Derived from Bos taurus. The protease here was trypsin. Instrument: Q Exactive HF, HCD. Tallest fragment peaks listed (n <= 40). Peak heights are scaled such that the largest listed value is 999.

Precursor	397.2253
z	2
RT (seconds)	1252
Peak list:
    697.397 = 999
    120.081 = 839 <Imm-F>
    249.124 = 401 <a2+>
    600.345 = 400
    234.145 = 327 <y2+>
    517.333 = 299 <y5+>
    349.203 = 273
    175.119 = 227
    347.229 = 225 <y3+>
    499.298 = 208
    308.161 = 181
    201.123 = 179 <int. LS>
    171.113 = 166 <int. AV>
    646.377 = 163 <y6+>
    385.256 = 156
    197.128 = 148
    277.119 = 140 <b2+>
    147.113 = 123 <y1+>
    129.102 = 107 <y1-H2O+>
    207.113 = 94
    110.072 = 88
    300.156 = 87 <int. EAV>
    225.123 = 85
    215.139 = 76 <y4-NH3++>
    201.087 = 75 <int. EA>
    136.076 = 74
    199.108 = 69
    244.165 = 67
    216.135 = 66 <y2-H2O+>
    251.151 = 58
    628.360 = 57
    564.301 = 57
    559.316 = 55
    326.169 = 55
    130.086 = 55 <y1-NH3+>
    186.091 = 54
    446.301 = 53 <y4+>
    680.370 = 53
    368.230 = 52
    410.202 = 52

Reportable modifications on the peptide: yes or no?
No modifications to list.

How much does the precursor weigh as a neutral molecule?
792.436 Da, found by subtracting 1.00728 from the m/z and multiplying the difference by 2.

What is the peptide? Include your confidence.
FEAVLSK
Probability correct: 99%
Alternatives: n/a

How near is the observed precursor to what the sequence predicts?
Theoretical m/z = 397.2264, thus error = -2.7 ppm.

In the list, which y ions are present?
y1, y2, y3, y4, y5 and y6.